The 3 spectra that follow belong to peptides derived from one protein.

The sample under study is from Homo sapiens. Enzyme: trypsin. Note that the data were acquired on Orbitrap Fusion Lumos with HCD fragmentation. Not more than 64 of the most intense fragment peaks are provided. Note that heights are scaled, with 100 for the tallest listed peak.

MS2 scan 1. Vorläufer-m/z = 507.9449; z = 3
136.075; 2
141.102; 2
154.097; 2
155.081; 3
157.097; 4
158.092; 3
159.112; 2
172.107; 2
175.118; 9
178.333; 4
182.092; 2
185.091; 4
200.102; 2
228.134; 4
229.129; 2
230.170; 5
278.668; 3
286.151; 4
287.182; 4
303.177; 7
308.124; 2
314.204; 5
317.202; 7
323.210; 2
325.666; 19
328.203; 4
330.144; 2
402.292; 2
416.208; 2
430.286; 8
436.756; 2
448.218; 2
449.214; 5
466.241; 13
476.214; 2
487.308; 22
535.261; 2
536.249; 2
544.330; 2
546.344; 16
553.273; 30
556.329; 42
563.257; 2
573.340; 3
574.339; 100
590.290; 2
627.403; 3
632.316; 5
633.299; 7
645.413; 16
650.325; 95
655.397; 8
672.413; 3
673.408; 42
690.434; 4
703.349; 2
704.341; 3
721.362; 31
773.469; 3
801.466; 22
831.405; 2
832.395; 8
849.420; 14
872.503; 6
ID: [+229.1629]-SLGSVQAPSYGAR (secure)
Peak identities:
| m/z | ion |
|---|---|
| 136.08 | immonium Y |
| 157.10 | internal PS-CO |
| 158.09 | y1-NH3 |
| 172.11 | internal QA-CO |
| 175.12 | y1 |
| 185.09 | internal PS |
| 200.10 | internal QA |
| 228.13 | internal VQ |
| 229.13 | y2-NH3 |
| 230.17 | tag ion |
| 286.15 | y3-NH3 |
| 303.18 | y3 |
| 308.12 | internal SYG |
| 317.20 | b1 |
| 325.67 | y6 2+ |
| 402.29 | a2 |
| 416.21 | y8-H2O 2+ |
| 430.29 | b2 |
| 449.21 | y4-NH3 |
| 466.24 | y4 |
| 476.21 | internal PSYGA |
| 487.31 | b3 |
| 535.26 | y5-H2O |
| 536.25 | y5-NH3 |
| 546.34 | a4 |
| 553.27 | y5 |
| 556.33 | b4-H2O |
| 574.34 | b4 |
| 632.32 | y6-H2O |
| 633.30 | y6-NH3 |
| 645.41 | a5 |
| 650.33 | y6 |
| 655.40 | b5-H2O |
| 673.41 | b5 |
| 703.35 | y7-H2O |
| 704.34 | y7-NH3 |
| 721.36 | y7 |
| 773.47 | a6 |
| 801.47 | b6 |
| 831.41 | y8-H2O |
| 832.40 | y8-NH3 |
| 849.42 | y8 |
| 872.50 | b7 |

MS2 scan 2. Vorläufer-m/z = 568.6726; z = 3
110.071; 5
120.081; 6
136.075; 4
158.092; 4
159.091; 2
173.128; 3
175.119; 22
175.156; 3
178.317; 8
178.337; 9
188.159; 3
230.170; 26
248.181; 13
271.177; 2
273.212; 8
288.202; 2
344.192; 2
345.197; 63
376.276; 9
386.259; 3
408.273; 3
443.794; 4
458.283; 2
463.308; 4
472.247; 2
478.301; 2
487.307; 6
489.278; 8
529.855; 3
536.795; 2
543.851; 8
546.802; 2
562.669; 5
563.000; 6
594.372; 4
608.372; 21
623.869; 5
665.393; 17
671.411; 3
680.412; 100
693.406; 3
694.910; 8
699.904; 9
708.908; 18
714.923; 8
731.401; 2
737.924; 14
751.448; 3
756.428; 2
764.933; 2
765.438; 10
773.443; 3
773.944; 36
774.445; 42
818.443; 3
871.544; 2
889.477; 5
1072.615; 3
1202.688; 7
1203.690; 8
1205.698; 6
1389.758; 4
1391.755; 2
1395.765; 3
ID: [+229.1629]-N[+0.9840]LK[+229.1629]ASLENSLR (secure)
Peak identities:
| m/z | ion |
|---|---|
| 158.09 | y1-NH3 |
| 175.12 | y1 |
| 230.17 | tag ion |
| 271.18 | y2-NH3 |
| 288.20 | y2 |
| 345.20 | b1 |
| 408.27 | b3 2+ |
| 443.79 | b4 2+ |
| 458.28 | b2 |
| 472.25 | y4-NH3 |
| 478.30 | b5-H2O 2+ |
| 487.31 | b5 2+ |
| 489.28 | y4 |
| 543.85 | b6 2+ |
| 562.67 | prec-H2O 3+ |
| 563.00 | prec-NH3 3+ |
| 608.37 | b7 2+ |
| 623.87 | y9 2+ |
| 665.39 | b8 2+ |
| 671.41 | y10-H2O 2+ |
| 680.41 | y10 2+ |
| 699.90 | b9-H2O 2+ |
| 708.91 | b9 2+ |
| 731.40 | y6 |
| 818.44 | y7 |
| 889.48 | y8 |

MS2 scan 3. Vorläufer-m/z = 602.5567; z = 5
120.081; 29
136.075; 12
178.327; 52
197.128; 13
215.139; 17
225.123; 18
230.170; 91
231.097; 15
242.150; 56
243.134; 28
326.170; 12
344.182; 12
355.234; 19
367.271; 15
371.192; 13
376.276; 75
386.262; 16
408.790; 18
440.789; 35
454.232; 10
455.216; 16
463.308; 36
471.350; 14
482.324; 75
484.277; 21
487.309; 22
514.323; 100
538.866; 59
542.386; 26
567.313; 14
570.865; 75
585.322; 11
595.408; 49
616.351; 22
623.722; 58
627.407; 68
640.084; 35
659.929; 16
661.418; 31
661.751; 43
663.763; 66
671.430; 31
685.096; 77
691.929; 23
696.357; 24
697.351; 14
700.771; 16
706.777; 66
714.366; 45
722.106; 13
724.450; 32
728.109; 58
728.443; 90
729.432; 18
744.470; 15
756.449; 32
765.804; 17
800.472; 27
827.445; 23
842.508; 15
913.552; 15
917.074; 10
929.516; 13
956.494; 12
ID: LQLETEIEALK[+229.1629]EELLFM[+15.9949]K[+229.1629]K[+229.1629] (secure)
Peak identities:
| m/z | ion |
|---|---|
| 120.08 | immonium F |
| 215.14 | internal LE-CO |
| 225.12 | b2-NH3 |
| 230.17 | tag ion |
| 231.10 | internal ET |
| 242.15 | b2 |
| 243.13 | internal LE |
| 326.17 | internal LET-H2O |
| 344.18 | internal LET |
| 355.23 | b3 |
| 367.27 | y2 2+ |
| 371.19 | internal QLE |
| 376.28 | y1 |
| 408.79 | y3-CH4SO 2+ |
| 440.79 | y3 2+ |
| 471.35 | internal LK[+229.1629] |
| 482.32 | y4-CH4SO 2+ |
| 484.28 | b4 |
| 487.31 | internal K[+229.1629]E |
| 514.32 | y4 2+ |
| 538.87 | y5-CH4SO 2+ |
| 542.39 | internal ALK[+229.1629] |
| 567.31 | b5-H2O |
| 570.87 | y5 2+ |
| 585.32 | b5 |
| 595.41 | y6-CH4SO 2+ |
| 616.35 | internal K[+229.1629]EE |
| 623.72 | y9 3+ |
| 627.41 | y6 2+ |
| 659.93 | y7-CH4SO 2+ |
| 661.42 | y10 3+ |
| 661.75 | y10 3+ M+1 |
| 671.43 | internal EALK[+229.1629] |
| 685.10 | y11 3+ |
| 691.93 | y7 2+ |
| 696.36 | b6-H2O |
| 714.37 | b6 |
| 724.45 | y8-CH4SO 2+ |
| 728.11 | y12 3+ |
| 728.44 | y12 3+ M+1 |
| 729.43 | internal LK[+229.1629]EE |
| 756.45 | y8 2+ |
| 765.80 | y13 3+ |
| 827.45 | b7 |
| 842.51 | y15 3+ |
| 956.49 | b8 |

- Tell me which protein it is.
  Keratin, type I cytoskeletal 18 (KRT18, P05783).

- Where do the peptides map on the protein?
  SLGSVQAPSYGAR (15-27), LQLETEIEALKEELLFMKK (197-215), NLKASLENSLR (315-325).

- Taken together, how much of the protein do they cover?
  The protein has 430 residues and they cover 43 of them (10%).